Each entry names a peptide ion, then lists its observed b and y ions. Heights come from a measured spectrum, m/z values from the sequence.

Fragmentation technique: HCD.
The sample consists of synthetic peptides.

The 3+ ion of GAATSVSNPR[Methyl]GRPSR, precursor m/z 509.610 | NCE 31
1) 129.066|280 b2
2) 175.119|140 y1
3) 200.103|160 b3
4) 301.151|60 b4
5) 359.204|20 y3
6) 420.252|20 y7^2+
7) 520.789|170 y9^2+
8) 570.323|230 y10^2+
9) 613.839|919 y11^2+
10) 664.363|999 y12^2+
11) 699.882|589 y13^2+

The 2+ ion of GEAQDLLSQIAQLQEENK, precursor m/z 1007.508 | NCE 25
1) 147.113|43 y1
2) 187.071|43 b2
3) 258.108|65 b3
4) 261.156|130 y2
5) 386.167|65 b4
6) 390.198|130 y3
7) 501.194|109 b5
8) 519.241|326 y4
9) 614.278|282 b6
10) 647.299|391 y5
11) 727.362|434 b7
12) 760.384|369 y6
13) 814.394|130 b8
14) 878.957|65 y15^2+
15) 888.442|369 y7
16) 914.476|109 y16^2+
17) 942.453|239 b9
18) 959.479|847 y8
19) 1055.537|369 b10
20) 1072.563|434 y9
21) 1126.574|174 b11
22) 1200.622|282 y10
23) 1254.632|152 b12
24) 1287.654|999 y11
25) 1367.717|130 b13
26) 1400.738|413 y12
27) 1495.775|87 b14
28) 1513.822|109 y13
29) 1624.818|43 b15
30) 1628.849|109 y14

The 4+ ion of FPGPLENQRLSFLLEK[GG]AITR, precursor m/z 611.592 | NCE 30
1) 175.119|140 y1
2) 245.128|160 b2
3) 276.167|330 y2
4) 302.150|60 b3
5) 351.716|300 y5^2+
6) 389.251|460 y3
7) 416.238|130 y6^2+
8) 460.288|999 y4
9) 472.780|160 y7^2+
10) 576.812|20 b10^2+
11) 601.679|20 y14^3+
12) 620.328|270 b11^2+
13) 641.329|20 b6
14) 644.694|20 y15^3+
15) 662.027|110 b16^3+
16) 682.388|20 y16^3+
17) 685.706|60 b17^3+
18) 693.862|460 b12^2+
19) 702.426|450 y5
20) 714.739|260 y17^3+
21) 733.746|310 y18^3+
22) 750.404|879 b13^2+
23) 766.097|350 y19^3+
24) 806.946|470 b14^2+
25) 831.468|470 y6
26) 844.994|30 y13^2+
27) 871.467|400 b15^2+
28) 902.015|70 y14^2+
29) 944.552|160 y7
30) 966.537|90 y15^2+
31) 992.536|40 b16^2+
32) 1023.079|40 y16^2+

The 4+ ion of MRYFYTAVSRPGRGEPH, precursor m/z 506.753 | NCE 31
1) 156.077|490 y1
2) 253.130|370 y2
3) 288.149|50 b2
4) 299.644|20 b4^2+
5) 331.506|10 y9^3+
6) 364.528|20 y10^3+
7) 375.188|30 y7^2+
8) 381.176|20 b5^2+
9) 388.207|90 y11^3+
10) 421.890|180 y12^3+
11) 431.699|60 b6^2+
12) 439.194|20 y4
13) 451.212|90 b3
14) 453.239|20 y8^2+
15) 476.244|40 y13^3+
16) 496.755|120 y9^2+
17) 525.267|10 y14^3+
18) 529.273|40 b13^3+
19) 546.289|340 y10^2+
20) 548.281|20 b14^3+
21) 579.622|30 y15^3+
22) 581.807|709 y11^2+
23) 591.295|999 b15^3+
24) 598.281|470 b4
25) 623.646|519 b16^3+
26) 631.655|30 y16^3+
27) 632.331|759 y12^2+
28) 638.319|40 b10^2+
29) 713.863|180 y13^2+
30) 749.369|40 y7
31) 761.344|210 b5
32) 787.397|20 y14^2+
33) 862.392|50 b6
34) 933.429|40 b7

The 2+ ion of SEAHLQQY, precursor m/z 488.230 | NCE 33
1) 182.081|999 y1
2) 217.082|500 b2
3) 288.119|30 b3
4) 310.140|90 y2
5) 333.664|200 b6^2+
6) 397.693|20 b7^2+
7) 425.178|839 b4
8) 538.262|759 b5
9) 666.321|749 b6
10) 759.378|50 y6
11) 794.379|210 b7

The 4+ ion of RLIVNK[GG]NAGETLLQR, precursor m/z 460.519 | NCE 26
1) 175.119|70 y1
2) 208.634|80 y3^2+
3) 241.676|20 b4^2+
4) 265.176|50 y4^2+
5) 270.192|60 b2
6) 303.178|330 y2
7) 315.700|40 y5^2+
8) 383.277|270 b3
9) 403.895|20 b10^3+
10) 416.262|999 y3
11) 419.767|40 b6^2+
12) 437.577|40 b11^3+
13) 476.788|20 b7^2+
14) 482.345|210 b4
15) 512.307|50 b8^2+
16) 529.346|230 y4
17) 540.817|50 b9^2+
18) 605.339|150 b10^2+
19) 622.341|20 y10^2+
20) 630.393|150 y5
21) 655.862|250 b11^2+
22) 679.363|30 y11^2+
23) 712.404|50 b12^2+
24) 759.436|20 y6
25) 816.457|30 y7
26) 838.526|20 b6
27) 1001.537|20 y9
28) 1023.606|20 b8

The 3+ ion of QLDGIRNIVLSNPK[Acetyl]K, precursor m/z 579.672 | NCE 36
1) 147.113|160 y1
2) 242.150|30 b2
3) 317.218|210 y2
4) 399.217|20 b7^2+
5) 414.271|999 y3
6) 528.314|160 y4
7) 605.867|20 y10^2+
8) 615.346|360 y5
9) 683.383|20 b6
10) 690.920|180 y12^2+
11) 710.899|60 b13^2+
12) 728.430|539 y6
13) 748.433|240 y13^2+
14) 797.426|60 b7
15) 804.975|70 y14^2+
16) 827.499|160 y7
17) 910.510|50 b8
18) 1009.579|20 b9
19) 1420.791|20 b13

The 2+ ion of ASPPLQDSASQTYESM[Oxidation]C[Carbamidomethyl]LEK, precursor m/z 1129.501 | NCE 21
1) 594.325|25 b6
2) 709.352|25 b7
3) 783.338|37 y6
4) 796.384|12 b8
5) 867.421|25 b9
6) 912.380|25 y7
7) 1050.467|999 y18^2+
8) 1075.443|25 y8
9) 1082.511|12 b11
10) 1176.491|37 y9
11) 1183.559|12 b12
12) 1391.582|37 y11
13) 1475.665|12 b14
14) 1549.651|25 y13
15) 1664.678|25 y14

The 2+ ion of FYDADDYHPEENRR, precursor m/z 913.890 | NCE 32
1) 175.119|220 y1
2) 311.139|30 b2
3) 331.220|20 y2
4) 426.166|80 b3
5) 445.263|50 y3
6) 469.234|110 y7^2+
7) 550.765|999 y8^2+
8) 574.306|60 y4
9) 608.279|599 y9^2+
10) 665.792|40 y10^2+
11) 701.311|559 y11^2+
12) 727.257|70 b6
13) 758.824|60 y12^2+
14) 800.401|220 y6
15) 826.834|20 b13^2+
16) 840.356|40 y13^2+
17) 890.320|40 b7
18) 1027.379|140 b8
19) 1100.523|30 y8
20) 1253.475|30 b10
21) 1382.517|20 b11
22) 1652.661|40 b13

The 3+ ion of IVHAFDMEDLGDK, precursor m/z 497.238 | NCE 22
1) 147.113|50 y1
2) 216.626|40 y4^2+
3) 262.140|40 y2
4) 274.140|40 y5^2+
5) 319.161|430 y3
6) 338.661|50 y6^2+
7) 342.179|320 b6^2+
8) 350.219|70 b3
9) 404.181|120 y7^2+
10) 407.699|90 b7^2+
11) 421.256|40 b4
12) 432.245|360 y4
13) 472.221|150 b8^2+
14) 529.734|130 b9^2+
15) 547.272|999 y5
16) 568.324|80 b5
17) 639.277|50 y11^2+
18) 676.315|649 y6
19) 683.351|669 b6
20) 688.811|80 y12^2+
21) 807.355|120 y7
22) 814.392|340 b7
23) 922.382|50 y8
24) 1058.461|130 b9